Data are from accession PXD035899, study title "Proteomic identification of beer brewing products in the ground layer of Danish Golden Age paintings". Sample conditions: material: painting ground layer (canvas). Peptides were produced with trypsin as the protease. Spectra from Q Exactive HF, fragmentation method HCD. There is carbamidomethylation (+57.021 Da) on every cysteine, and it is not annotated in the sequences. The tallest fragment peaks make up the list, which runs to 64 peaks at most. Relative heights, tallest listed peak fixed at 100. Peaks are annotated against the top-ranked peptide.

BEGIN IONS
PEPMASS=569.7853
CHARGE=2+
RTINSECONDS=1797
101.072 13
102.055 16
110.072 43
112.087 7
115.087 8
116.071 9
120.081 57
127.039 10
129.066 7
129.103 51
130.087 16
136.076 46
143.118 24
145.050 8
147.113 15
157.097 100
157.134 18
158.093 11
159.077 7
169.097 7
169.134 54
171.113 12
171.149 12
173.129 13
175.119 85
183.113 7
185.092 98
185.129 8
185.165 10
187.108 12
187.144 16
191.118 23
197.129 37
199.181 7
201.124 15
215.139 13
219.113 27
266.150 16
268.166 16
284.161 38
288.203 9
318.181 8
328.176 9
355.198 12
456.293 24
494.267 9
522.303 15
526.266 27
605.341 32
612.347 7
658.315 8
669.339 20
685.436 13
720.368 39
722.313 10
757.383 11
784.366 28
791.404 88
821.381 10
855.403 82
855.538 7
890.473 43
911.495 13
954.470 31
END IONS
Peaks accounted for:
ion	m/z
y1 +R	175.119
y2 +L	288.203
y4 +SF	522.303
y5 +M(ox)	669.339
y6 +D	784.366
y7 +A	855.403
y8 +V	954.470
y9^2 +P	526.266
b2 +SP	185.092
b3 +V	284.161
b4 +A	355.198
y1-NH3	158.093
y5-CH4SO	605.341
y6-CH4SO	720.368
y7-CH4SO	791.404
y8-CH4SO	890.473
y9-CH4SO^2	494.267
b3-H2O	266.150
a2	157.097
int. VA-CO	143.118
int. PV-CO	169.134
int. VA	171.113
int. PV	197.129
int. PVA	268.166
imm(R-NH3)	112.087
imm(F)	120.081
Ranked matches:
- SPVADM(ox)SFLR (99%)
Calculated mass: 1137.5488 Da
Error: +6.3 ppm
Cleavages seen: 8 of 9
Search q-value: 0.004
Termini: one end was not made by the enzyme